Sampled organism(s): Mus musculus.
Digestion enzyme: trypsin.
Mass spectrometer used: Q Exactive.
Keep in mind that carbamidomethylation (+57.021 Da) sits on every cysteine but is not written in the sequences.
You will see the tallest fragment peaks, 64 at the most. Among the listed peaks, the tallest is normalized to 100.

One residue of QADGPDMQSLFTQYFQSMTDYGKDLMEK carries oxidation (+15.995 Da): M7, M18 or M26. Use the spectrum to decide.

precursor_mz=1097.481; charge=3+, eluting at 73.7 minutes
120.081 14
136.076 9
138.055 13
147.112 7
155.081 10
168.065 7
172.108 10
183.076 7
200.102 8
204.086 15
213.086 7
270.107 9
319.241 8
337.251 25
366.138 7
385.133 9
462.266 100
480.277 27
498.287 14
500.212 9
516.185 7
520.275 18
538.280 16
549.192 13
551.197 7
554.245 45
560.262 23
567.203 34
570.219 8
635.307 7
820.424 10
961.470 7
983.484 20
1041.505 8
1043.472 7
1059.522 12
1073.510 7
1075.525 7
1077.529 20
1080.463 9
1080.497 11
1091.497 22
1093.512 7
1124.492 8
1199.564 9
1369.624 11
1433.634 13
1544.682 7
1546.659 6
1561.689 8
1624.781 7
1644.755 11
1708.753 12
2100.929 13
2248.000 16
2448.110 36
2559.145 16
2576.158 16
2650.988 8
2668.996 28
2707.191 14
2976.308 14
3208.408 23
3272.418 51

The modification is on M18: QADGPDMQSLFTQYFQSM[Oxidation]TDYGKDLMEK. Fits M18, not M26: y4 at 520.275, y7 at 820.424 and y8 at 983.484. Agreement with y18 at 2248.000, y20 at 2448.110 and y21 at 2576.158 is found for M18 but not for M7.

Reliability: almost certain, 99%
Peak annotations: 2448.11 is y20 | 567.20 is b6-NH3 | 1091.50 is precursor-H2O+++ | 983.48 is y8 | 520.28 is y4 | 2559.15 is y21-NH3 | 2576.16 is y21 | 2248.00 is y18 | 2707.19 is y22 | 120.08 is immonium F | 2976.31 is y25 | 1433.63 is y12 | 2100.93 is y17 | 1708.75 is y14 | 1644.76 is y14-CH4SO | 1080.50 is y9-H2O | 1369.62 is y12-CH4SO | 172.11 is a2 | 820.42 is y7 | 136.08 is immonium Y | 270.11 is DGP internal | 1199.56 is y10 | 385.13 is DGPD internal | 1561.69 is y13 | 1124.49 is y18++ | 200.10 is b2 | 183.08 is b2-NH3 | 1544.68 is y13-NH3 | 635.31 is y5 | 147.11 is y1